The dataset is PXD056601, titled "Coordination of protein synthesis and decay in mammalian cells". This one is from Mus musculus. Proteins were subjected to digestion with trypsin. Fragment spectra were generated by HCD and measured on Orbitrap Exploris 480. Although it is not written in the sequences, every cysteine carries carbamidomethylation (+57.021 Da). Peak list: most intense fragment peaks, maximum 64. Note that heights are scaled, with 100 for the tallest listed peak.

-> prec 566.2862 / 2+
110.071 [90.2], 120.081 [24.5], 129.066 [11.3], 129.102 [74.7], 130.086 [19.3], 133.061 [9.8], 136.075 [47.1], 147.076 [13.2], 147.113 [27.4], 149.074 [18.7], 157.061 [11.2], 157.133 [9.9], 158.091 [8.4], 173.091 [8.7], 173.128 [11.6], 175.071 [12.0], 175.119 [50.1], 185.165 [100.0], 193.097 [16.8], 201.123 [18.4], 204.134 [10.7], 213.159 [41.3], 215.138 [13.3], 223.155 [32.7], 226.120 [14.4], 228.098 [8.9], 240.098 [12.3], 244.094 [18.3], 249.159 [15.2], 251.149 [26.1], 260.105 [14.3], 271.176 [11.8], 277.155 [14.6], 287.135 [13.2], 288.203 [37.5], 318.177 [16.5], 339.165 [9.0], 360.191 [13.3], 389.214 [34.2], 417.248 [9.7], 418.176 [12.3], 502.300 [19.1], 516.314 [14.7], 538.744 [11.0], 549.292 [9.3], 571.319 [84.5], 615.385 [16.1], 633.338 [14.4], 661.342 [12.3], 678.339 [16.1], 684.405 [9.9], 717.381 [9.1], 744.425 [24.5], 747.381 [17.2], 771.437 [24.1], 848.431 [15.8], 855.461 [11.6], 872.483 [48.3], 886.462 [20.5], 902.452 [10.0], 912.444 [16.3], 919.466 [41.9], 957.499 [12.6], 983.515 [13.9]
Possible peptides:
1. SSADSLPGELR: 0.99
Elemental formula: C46H78N14O19
Calculated mass: 1130.5568 Da
Share of listed intensity explained: 23%
Protein's organism: Mus musculus
Neutral mass: 1130.558 Da
Fragment annotation:
110.071 [90.2] <?>, 120.081 [24.5] <?>, 129.066 [11.3] <?>, 129.102 [74.7] <?>, 130.086 [19.3] <?>, 133.061 [9.8] <?>, 136.075 [47.1] <?>, 147.076 [13.2] <a2>, 147.113 [27.4] <?>, 149.074 [18.7] <?>, 157.061 [11.2] <b2-H2O>, 157.133 [9.9] <?>, 158.091 [8.4] <y1-NH3>, 173.091 [8.7] <?>, 173.128 [11.6] <?>, 175.071 [12.0] <b2>, 175.119 [50.1] <y1>, 185.165 [100.0] <?>, 193.097 [16.8] <?>, 201.123 [18.4] <?>, 204.134 [10.7] <?>, 213.159 [41.3] <?>, 215.138 [13.3] <?>, 223.155 [32.7] <?>, 226.120 [14.4] <?>, 228.098 [8.9] <b3-H2O>, 240.098 [12.3] <?>, 244.094 [18.3] <?>, 249.159 [15.2] <?>, 251.149 [26.1] <?>, 260.105 [14.3] <?>, 271.176 [11.8] <y2-NH3>, 277.155 [14.6] <y5-H2O(2+)>, 287.135 [13.2] <?>, 288.203 [37.5] <y2>, 318.177 [16.5] <?>, 339.165 [9.0] <?>, 360.191 [13.3] <?>, 389.214 [34.2] <?>, 417.248 [9.7] <y3>, 418.176 [12.3] <?>, 502.300 [19.1] <?>, 516.314 [14.7] <?>, 538.744 [11.0] <?>, 549.292 [9.3] <?>, 571.319 [84.5] <y5>, 615.385 [16.1] <?>, 633.338 [14.4] <?>, 661.342 [12.3] <?>, 678.339 [16.1] <?>, 684.405 [9.9] <y6>, 717.381 [9.1] <?>, 744.425 [24.5] <?>, 747.381 [17.2] <?>, 771.437 [24.1] <y7>, 848.431 [15.8] <?>, 855.461 [11.6] <?>, 872.483 [48.3] <?>, 886.462 [20.5] <y8>, 902.452 [10.0] <?>, 912.444 [16.3] <?>, 919.466 [41.9] <?>, 957.499 [12.6] <y9>, 983.515 [13.9] <?>